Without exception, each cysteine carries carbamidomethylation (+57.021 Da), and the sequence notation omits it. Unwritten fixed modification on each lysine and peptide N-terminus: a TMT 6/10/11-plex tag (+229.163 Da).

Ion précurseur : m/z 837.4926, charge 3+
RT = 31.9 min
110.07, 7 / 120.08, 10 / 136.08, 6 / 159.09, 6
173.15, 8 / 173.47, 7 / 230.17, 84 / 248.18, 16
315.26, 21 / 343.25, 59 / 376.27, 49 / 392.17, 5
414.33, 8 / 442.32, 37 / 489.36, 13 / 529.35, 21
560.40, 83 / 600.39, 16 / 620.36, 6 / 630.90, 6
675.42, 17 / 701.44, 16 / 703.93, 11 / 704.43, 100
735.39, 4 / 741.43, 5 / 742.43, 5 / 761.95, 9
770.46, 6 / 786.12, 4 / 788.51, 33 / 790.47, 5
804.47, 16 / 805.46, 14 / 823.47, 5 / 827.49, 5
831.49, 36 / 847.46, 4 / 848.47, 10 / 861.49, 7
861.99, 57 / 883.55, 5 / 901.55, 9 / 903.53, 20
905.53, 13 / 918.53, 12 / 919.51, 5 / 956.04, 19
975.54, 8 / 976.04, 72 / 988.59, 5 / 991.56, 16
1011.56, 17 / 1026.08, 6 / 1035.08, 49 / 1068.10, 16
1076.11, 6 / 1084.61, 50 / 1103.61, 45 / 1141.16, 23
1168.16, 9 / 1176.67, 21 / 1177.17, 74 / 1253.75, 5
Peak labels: 376.27: y1, 489.36: y2, 560.40: y3, 675.42: y4, 788.51: y5, 903.53: y6, 630.90: y7^2, 704.43: y8^2, 761.95: y9^2, 805.46: y10^2, 905.53: y12^2, 956.04: y13^2, 991.56: y14^2, 1035.08: y15^2, 1084.61: y16^2, 343.25: b1, 442.32: b2, 529.35: b3, 600.39: b4, 701.44: b5, 901.55: b7, 988.59: b8, 1103.61: b9, 804.47: b11^2, 861.99: b12^2, 918.53: b13^2, 976.04: b14^2, 1011.56: b15^2, 1068.10: b16^2, 1026.08: y15-H2O^2, 770.46: b6-H2O, 883.55: b7-H2O, 315.26: a1, 414.33: a2, 831.49: precursor-H2O^3, 620.36: internal-DFK, 735.39: internal-DFKD, 120.08: F immonium, 230.17: whole tag
Rank 1: LVSATSLSDFKDLDALK 99%
Mods: only the fixed ones
Formula: C105[13C]12H195N22[15N]3O34
Calculated mass: 2509.4612 Da
Bonds covered: 15 of 16
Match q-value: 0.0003
Protein: Nicotinate-nucleotide pyrophosphorylase [carboxylating] (CTHT_0014810, G0S1U1)
Position in protein: 337-353
Organism: Chaetomium thermophilum
Residues the ladder does not order: S6-L7

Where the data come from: Organism(s): Thermochaetoides thermophila. Conditions of this sample: strain: CGMCC 3.17990; material: mycelium; medium: CCM medium; time: 3 days growth; temperature: 30, 50 and 55 °C mixed in one TMT set; fraction: 12. The proteins were cleaved with trypsin. Instrument: Q Exactive Plus, HCD.